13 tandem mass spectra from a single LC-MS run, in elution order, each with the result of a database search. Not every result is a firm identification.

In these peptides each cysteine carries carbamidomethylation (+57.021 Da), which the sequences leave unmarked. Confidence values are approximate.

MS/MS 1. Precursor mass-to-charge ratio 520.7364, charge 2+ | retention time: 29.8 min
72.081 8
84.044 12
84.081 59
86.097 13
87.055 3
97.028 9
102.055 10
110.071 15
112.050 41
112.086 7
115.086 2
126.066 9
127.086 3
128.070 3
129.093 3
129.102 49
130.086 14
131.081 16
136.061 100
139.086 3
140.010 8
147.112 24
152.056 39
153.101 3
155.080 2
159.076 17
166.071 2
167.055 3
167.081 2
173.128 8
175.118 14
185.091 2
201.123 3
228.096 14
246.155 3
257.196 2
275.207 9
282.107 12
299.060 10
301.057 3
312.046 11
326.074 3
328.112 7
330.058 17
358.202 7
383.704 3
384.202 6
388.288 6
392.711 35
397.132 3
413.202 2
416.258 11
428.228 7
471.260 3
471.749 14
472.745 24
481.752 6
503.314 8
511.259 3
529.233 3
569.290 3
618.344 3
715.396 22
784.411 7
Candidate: SAS[+79.9663]PDDIKK (99%)
Assigned peaks: 84.081 is immonium K-17, 129.102 is y1-18, 392.711 is y7-98^2, 147.112 is y1, 715.396 is y6, 159.076 is b2, 131.081 is a2, 228.096 is b3-98, 130.086 is y1-17, 471.749 is p-98^2, 86.097 is immonium L/I, 275.207 is y2, 503.314 is y4, 328.112 is internal-PDD, 358.202 is y6^2, 784.411 is y7-98, 428.228 is y8-98^2, 388.288 is y3, 618.344 is y5, 569.290 is internal-PDDIK, 326.074 is b3, 257.196 is y2-18

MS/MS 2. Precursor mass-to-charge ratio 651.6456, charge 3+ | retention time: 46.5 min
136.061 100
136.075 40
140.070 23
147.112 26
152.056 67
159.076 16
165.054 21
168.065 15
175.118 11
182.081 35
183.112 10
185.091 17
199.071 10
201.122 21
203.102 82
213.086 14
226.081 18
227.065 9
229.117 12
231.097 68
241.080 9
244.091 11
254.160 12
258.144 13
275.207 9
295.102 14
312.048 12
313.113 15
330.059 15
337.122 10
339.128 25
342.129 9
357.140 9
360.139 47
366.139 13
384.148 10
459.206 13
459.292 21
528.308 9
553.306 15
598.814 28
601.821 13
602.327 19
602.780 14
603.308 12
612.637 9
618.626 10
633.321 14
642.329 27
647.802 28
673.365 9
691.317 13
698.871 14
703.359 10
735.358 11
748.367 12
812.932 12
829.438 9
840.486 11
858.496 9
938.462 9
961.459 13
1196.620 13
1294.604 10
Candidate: TEEVLSPDGSPSKS[+79.9663]PSKK (90%); or TEEVLSPDGS[+79.9663]PSKSPSKK (5%)
The fragments leave the site open.
Assigned peaks (first sequence): 203.102 is a2, 231.097 is b2, 360.139 is b3, 598.814 is y12-98^2, 647.802 is y12^2, 642.329 is y13-98^2, 147.112 is y1, 459.292 is y4, 213.086 is b2-18, 698.871 is y14-98^2, 691.317 is y13^2, 1196.620 is y12-98, 459.206 is b4, 812.932 is y16-98^2, 840.486 is y8-98, 1294.604 is y12, 275.207 is y2, 938.462 is y8, 528.308 is y5-98, 342.129 is b3-18, 357.140 is internal-SPDG

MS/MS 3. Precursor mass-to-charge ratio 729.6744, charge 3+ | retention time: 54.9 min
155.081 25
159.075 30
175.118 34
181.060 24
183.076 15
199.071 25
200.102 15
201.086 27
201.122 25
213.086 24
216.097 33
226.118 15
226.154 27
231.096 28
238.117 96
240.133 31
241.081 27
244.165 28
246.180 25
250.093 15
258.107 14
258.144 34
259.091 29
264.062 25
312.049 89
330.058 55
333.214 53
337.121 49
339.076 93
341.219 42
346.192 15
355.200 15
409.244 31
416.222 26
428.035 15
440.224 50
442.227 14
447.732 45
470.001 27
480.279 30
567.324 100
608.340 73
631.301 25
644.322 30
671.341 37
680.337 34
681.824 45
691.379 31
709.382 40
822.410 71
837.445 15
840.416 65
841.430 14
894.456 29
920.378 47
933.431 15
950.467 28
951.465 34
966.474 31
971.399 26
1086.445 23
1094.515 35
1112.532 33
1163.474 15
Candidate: SAPPTLAQTQGSQGES[+79.9663]PHSVK (70%); or SAPPTLAQT[+79.9663]QGSQGESPHSVK (10%); or S[+79.9663]APPTLAQTQGSQGESPHSVK (5%)
The fragments leave the site open.
Assigned peaks (first sequence): 567.324 is b6, 238.117 is b3-18, 608.340 is internal-PPTLAQ, 822.410 is y8-98, 333.214 is y3, 920.378 is y8, 1094.515 is y11-98, 409.244 is internal-PPTL, 159.075 is b2, 480.279 is internal-PPTLA, 950.467 is y9-98, 246.180 is y2

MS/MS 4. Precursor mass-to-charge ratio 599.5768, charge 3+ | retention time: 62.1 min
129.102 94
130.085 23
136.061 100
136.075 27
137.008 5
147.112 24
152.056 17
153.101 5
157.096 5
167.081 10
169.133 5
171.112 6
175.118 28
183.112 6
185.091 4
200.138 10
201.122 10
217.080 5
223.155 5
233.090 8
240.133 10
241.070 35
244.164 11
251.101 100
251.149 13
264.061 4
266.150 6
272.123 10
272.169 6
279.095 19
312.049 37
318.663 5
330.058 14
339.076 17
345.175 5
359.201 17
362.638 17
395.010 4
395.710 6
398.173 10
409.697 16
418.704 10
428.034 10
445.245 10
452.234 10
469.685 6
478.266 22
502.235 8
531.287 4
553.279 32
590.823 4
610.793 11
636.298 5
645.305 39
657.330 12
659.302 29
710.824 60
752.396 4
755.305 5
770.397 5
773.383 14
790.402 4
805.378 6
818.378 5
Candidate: DYMS[+79.9663]DSEVSSTRPSR (99%)
Assigned peaks: 251.101 is a2, 710.824 is y13-98^2, 645.305 is y12-98^2, 553.279 is y10^2, 175.118 is y1, 136.075 is immonium Y, 279.095 is b2, 359.201 is y3, 773.383 is y7-17, 610.793 is y11^2, 445.245 is y8^2, 395.710 is y7^2, 790.402 is y7

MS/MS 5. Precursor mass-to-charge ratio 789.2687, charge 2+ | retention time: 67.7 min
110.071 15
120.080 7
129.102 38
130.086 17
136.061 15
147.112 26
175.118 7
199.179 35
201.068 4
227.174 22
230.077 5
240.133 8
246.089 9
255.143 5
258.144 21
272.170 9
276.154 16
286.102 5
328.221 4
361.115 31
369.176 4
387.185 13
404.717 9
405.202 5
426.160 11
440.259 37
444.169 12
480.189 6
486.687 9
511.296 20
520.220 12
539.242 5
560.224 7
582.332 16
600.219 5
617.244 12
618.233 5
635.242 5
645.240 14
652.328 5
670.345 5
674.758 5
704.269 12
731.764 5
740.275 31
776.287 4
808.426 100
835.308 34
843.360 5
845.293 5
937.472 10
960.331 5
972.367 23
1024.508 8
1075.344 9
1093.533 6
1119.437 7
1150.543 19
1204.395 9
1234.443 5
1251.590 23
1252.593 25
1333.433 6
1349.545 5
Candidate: MNDFHMS[+79.9663]DDEEK (99%)
Assigned peaks: 129.102 is y1-18, 835.308 is y7-98, 361.115 is b3, 740.275 is p-98^2, 147.112 is y1, 972.367 is y8-98, 258.144 is y2-18, 130.086 is y1-17, 276.154 is y2, 110.071 is immonium H, 645.240 is b5, 387.185 is y3-18, 704.269 is y6-98, 617.244 is a5, 520.220 is y4, 1204.395 is b10-98, 246.089 is b2, 1075.344 is b9-98, 486.687 is y8-98^2, 120.080 is immonium F, 560.224 is y9-98^2, 1119.437 is y9-98, 1333.433 is b11-98, 674.758 is y11-98^2, 635.242 is y5, 845.293 is b7-98, 230.077 is internal-ND, 960.331 is b8-98, 776.287 is b6

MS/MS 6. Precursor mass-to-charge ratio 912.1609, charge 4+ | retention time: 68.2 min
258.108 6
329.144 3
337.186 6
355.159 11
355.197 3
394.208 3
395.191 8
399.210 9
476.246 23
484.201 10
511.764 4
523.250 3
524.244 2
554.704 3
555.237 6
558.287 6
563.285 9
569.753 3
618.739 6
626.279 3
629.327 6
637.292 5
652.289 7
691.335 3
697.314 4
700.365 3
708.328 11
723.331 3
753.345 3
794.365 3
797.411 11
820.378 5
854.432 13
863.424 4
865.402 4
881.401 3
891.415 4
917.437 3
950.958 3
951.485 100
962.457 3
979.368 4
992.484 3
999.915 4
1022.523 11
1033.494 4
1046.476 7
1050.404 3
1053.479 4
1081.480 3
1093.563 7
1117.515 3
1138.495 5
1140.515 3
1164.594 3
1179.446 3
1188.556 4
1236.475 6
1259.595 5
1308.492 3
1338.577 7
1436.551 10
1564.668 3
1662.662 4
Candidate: AEPEKS[+79.9663]EGAAEEQPEPAPAPEQEAAAPGPAAGGEAPK (90%)
Assigned peaks: 951.485 is y11, 476.246 is y11^2, 854.432 is y10, 355.159 is internal-EQP, 797.411 is y9, 1022.523 is y12, 484.201 is internal-EEQP, 1436.551 is b13, 399.210 is y9^2, 395.191 is internal-PEPA, 1093.563 is y13, 652.289 is internal-PAPEQE, 1338.577 is b13-98, 629.327 is y7, 258.108 is internal-EQ, 555.237 is internal-PEQEA, 558.287 is y6, 337.186 is internal-PAPA, 511.764 is y12^2, 999.915 is b19^2, 979.368 is b9, 881.401 is b9-98, 1308.492 is b12, 1050.404 is b10, 626.279 is internal-PEQEAA, 394.208 is internal-PGPAA, 355.197 is internal-PEK, 1564.668 is b15-98, 1179.446 is b11, 753.345 is b7-98, 329.144 is internal-QEA, 700.365 is y8, 1164.594 is y14, 992.484 is y22^2, 523.250 is internal-PAPEQ, 1081.480 is b11-98

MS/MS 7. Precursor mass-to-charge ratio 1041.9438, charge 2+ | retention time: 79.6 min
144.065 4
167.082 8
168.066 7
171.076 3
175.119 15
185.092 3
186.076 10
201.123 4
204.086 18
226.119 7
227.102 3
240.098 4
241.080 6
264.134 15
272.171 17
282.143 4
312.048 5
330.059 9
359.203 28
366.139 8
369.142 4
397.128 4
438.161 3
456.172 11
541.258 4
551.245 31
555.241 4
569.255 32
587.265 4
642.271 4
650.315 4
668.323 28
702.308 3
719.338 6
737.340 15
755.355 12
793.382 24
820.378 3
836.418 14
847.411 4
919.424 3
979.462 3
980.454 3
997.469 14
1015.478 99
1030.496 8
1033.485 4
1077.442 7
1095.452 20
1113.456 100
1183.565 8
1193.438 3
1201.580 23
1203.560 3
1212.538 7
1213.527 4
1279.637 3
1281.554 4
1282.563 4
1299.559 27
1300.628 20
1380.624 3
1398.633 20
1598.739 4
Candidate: TS[+79.9663]SESIVSVPASSTSGS[+79.9663]PSR (35%); or T[+79.9663]SSESIVSVPASSTSGS[+79.9663]PSR (15%); or TSS[+79.9663]ESIVSVPASSTSGS[+79.9663]PSR (10%); or TS[+79.9663]SESIVSVPASSTS[+79.9663]GSPSR (5%)
The fragments leave the site open.
Assigned peaks (first sequence): 1113.456 is y11, 1015.478 is y11-98, 359.203 is y3, 1299.559 is y13, 1201.580 is y13-98, 1095.452 is y11-18, 1398.633 is y14, 175.119 is y1, 167.082 is internal-PS-18, 1282.563 is y13-18 M+1, 201.123 is internal-SI, 1598.739 is y16, 587.265 is b6-98, 1281.554 is y13-18, 171.076 is b2-98, 1380.624 is y14-18, 185.092 is internal-PS

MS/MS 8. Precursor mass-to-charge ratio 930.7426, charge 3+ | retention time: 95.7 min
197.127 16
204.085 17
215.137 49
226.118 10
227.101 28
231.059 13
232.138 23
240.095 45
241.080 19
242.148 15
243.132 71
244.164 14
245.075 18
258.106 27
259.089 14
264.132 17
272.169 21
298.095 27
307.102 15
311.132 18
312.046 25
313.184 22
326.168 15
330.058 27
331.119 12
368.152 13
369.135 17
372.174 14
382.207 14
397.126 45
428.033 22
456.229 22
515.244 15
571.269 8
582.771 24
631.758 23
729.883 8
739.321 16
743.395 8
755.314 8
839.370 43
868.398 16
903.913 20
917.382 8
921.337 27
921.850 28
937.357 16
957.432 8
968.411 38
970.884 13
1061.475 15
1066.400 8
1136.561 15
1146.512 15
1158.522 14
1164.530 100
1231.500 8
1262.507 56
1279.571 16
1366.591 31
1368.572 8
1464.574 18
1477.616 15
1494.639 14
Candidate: LEEQADSIAGAIQSDPVEGS[+79.9663]QESHGR (90%); or LEEQADSIAGAIQSDPVEGSQES[+79.9663]HGR (5%)
The fragments leave the site open.
Assigned peaks (first sequence): 1164.530 is y11-98, 243.132 is b2, 1262.507 is y11, 215.137 is a2, 240.095 is internal-EQ-18, 839.370 is y8-98, 968.411 is y9-98, 1366.591 is y13-98, 258.106 is internal-EQ, 582.771 is y11-98^2, 631.758 is y11^2, 232.138 is y2, 456.229 is y4, 313.184 is internal-AIQ, 903.913 is y18-98^2, 241.080 is internal-EE-18, 1464.574 is y13, 937.357 is y8, 868.398 is b8-18, 1279.571 is y12-98, 197.127 is internal-PV, 326.168 is internal-PVE, 1061.475 is y21-98^2, 242.148 is internal-IQ, 259.089 is internal-EE, 1494.639 is y14-98, 372.174 is b3, 1066.400 is y9, 755.314 is b7-18, 917.382 is y17^2, 571.269 is b5, 957.432 is b9

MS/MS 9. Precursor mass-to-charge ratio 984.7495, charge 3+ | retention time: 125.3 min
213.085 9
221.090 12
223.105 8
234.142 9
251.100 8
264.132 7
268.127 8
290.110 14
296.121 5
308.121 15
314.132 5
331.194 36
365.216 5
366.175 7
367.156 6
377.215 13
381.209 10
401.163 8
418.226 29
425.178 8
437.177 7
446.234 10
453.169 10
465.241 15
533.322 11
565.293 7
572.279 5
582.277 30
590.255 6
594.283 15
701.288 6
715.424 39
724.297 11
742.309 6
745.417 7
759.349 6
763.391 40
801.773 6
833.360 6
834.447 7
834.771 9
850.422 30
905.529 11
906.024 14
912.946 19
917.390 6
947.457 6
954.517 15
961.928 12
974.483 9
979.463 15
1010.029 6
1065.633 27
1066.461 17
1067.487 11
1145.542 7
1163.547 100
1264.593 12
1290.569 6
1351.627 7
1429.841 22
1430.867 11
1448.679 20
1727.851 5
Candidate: GYSYFTGSS[+79.9663]PPLS[+79.9663]PSTPSESPTFSPSK (75%); or GYSYFTGS[+79.9663]SPPLS[+79.9663]PSTPSESPTFSPSK (15%); or GYSYFT[+79.9663]GSSPPLS[+79.9663]PSTPSESPTFSPSK (10%)
The fragments leave the site open.
Assigned peaks (first sequence): 1163.547 is y11, 763.391 is y7, 331.194 is y3, 850.422 is y8, 582.277 is y11^2, 418.226 is y4, 1448.679 is y14, 912.946 is y18-98^2, 979.463 is y9, 308.121 is b3, 290.110 is b3-18, 221.090 is b2, 1264.593 is y12, 961.928 is y18^2, 453.169 is b4-18, 234.142 is y2, 401.163 is internal-PSES, 251.100 is internal-YS, 223.105 is internal-YS-28, 565.293 is y5, 1351.627 is y13, 1145.542 is y11-18, 759.349 is y15-98^2, 701.288 is b6-18, 296.121 is internal-PSE-18, 314.132 is internal-PSE

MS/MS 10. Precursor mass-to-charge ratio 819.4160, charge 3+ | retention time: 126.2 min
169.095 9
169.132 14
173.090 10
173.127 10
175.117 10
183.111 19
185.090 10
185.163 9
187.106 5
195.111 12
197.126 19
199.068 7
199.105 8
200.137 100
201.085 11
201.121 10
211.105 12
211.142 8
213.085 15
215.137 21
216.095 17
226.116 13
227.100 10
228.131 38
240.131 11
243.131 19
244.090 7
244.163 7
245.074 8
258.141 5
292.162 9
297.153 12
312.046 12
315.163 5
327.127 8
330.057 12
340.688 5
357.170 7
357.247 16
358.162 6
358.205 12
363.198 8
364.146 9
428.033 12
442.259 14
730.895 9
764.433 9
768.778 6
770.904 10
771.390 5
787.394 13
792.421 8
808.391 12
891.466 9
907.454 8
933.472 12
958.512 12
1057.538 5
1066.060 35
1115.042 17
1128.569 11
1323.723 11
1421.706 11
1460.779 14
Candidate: NLSQIENVHGYVLQSHIS[+79.9663]PLK (70%); or NLSQIENVHGYVLQS[+79.9663]HISPLK (20%)
The fragments leave the site open.
Assigned peaks (first sequence): 200.137 is a2, 228.131 is b2, 1066.060 is y19-98^2, 1115.042 is y19^2, 357.247 is y3, 442.259 is internal-LSQI, 1460.779 is y13-98, 958.512 is y17-98^2, 211.105 is b2-17, 297.153 is b3-18, 1421.706 is y12, 1323.723 is y12-98, 730.895 is y13-98^2, 315.163 is b3

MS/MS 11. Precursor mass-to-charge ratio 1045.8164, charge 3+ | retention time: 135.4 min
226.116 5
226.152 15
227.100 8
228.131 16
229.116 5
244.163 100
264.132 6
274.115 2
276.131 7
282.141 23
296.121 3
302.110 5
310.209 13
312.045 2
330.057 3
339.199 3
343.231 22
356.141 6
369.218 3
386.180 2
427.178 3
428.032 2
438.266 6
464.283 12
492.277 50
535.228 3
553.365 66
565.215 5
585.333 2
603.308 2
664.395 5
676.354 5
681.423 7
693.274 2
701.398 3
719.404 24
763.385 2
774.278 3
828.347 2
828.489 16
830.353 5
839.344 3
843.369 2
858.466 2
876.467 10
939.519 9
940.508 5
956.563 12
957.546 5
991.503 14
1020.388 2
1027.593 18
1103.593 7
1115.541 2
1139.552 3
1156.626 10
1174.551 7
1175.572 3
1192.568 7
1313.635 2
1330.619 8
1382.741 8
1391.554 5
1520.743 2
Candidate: VQPPSPLPSSIDSNS[+79.9663]S[+79.9663]PEEAQFQPIVPK (35%); or VQPPSPLPSSIDS[+79.9663]NSS[+79.9663]PEEAQFQPIVPK (25%); or VQPPSPLPSSIDS[+79.9663]NS[+79.9663]SPEEAQFQPIVPK (5%); or VQPPSPLPS[+79.9663]SIDSNSS[+79.9663]PEEAQFQPIVPK (5%)
The fragments leave the site open.
Assigned peaks (first sequence): 244.163 is y2, 553.365 is y5, 492.277 is internal-PPSPL, 719.404 is b7, 282.141 is internal-PPS, 343.231 is y3, 1027.593 is y9, 228.131 is b2, 828.489 is y7, 226.152 is y2-18, 310.209 is internal-PIV, 956.563 is y8, 1156.626 is y10, 939.519 is y8-17, 1382.741 is y12, 227.100 is internal-PE, 681.423 is y6, 1103.593 is b11, 276.131 is internal-QF, 356.141 is internal-PEE, 264.132 is internal-PPS-18, 438.266 is internal-QPIV, 229.116 is internal-ID, 664.395 is y6-17, 226.116 is internal-QP, 339.199 is internal-QPI, 427.178 is internal-PEEA, 701.398 is b7-18

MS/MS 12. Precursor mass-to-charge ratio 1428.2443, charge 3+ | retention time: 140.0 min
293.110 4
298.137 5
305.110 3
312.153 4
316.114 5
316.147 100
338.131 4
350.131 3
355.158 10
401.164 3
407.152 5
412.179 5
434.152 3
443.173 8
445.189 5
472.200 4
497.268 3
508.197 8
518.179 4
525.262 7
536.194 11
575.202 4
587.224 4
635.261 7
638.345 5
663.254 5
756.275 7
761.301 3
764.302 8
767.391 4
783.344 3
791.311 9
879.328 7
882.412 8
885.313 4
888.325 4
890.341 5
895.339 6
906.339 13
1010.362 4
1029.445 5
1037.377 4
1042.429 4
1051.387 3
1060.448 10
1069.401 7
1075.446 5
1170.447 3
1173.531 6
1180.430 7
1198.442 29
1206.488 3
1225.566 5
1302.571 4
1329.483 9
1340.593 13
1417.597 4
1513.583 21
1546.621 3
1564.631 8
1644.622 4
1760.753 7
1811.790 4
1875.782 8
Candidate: GEEGYPQEGILEDM[+15.9949]PVDPSSEAYEMPSEEGYQDYEPEA (90%)
Assigned peaks: 316.147 is y3, 1513.583 is y13, 536.194 is b5, 1060.448 is b10, 355.158 is internal-PQE, 1875.782 is b17, 1564.631 is b14, 508.197 is a5, 443.173 is internal-PSEE, 525.262 is internal-PQEGI, 635.261 is internal-PSSEAY, 1760.753 is b16, 1173.531 is b11, 412.179 is internal-PQEG, 298.137 is y3-18, 638.345 is internal-PQEGIL, 407.152 is internal-YQD, 890.341 is b8, 663.254 is internal-PSEEGY, 316.114 is b3, 445.189 is y4, 1302.571 is b12, 472.200 is internal-PSSEA, 518.179 is b5-18, 293.110 is internal-YE, 1644.622 is y14, 1042.429 is b10-18, 1417.597 is b13, 312.153 is internal-PVD, 1811.790 is b17-64, 350.131 is internal-EGY, 761.301 is b7, 1546.621 is b14-18, 401.164 is internal-PSSE

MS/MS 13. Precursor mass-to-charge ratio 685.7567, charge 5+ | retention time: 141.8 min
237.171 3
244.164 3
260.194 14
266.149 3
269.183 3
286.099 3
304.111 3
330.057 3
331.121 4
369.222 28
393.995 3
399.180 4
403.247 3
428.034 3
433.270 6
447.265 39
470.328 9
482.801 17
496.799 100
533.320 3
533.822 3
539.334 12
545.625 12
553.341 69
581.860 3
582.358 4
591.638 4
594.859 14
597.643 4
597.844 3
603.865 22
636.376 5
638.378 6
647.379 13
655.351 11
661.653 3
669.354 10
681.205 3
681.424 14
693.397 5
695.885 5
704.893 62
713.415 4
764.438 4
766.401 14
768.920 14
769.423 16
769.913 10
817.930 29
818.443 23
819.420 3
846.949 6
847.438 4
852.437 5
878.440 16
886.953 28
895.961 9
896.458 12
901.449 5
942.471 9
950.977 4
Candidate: RRPTPATLVLTSDQSS[+79.9663]PEVDEDRIPNPLLK (90%); or RRPTPATLVLTSDQS[+79.9663]SPEVDEDRIPNPLLK (5%)
The fragments leave the site open.
Assigned peaks (first sequence): 496.799 is b9^2, 553.341 is b10^2, 704.893 is b13^2, 447.265 is b8^2, 817.930 is y14^2, 603.865 is b11^2, 769.423 is b14^2 M+1, 260.194 is y2, 681.424 is y6, 594.859 is b11-18^2, 768.920 is b14^2, 647.379 is b12^2, 545.625 is y14^3, 896.458 is y16-98^2 M+1, 655.351 is y11^2, 895.961 is y16-98^2, 470.328 is y4, 638.378 is b12-18^2, 846.949 is b16-98^2, 852.437 is y15-98^2, 695.885 is b13-18^2, 331.121 is internal-SDQ, 597.844 is y10^2, 286.099 is internal-TSD-18, 304.111 is internal-TSD, 533.822 is y9^2 M+1, 533.320 is y9^2

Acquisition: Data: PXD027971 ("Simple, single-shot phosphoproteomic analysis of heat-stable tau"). The study's record names Macaca mulatta and Rattus norvegicus. Proteins were digested with trypsin. Acquired on Q Exactive.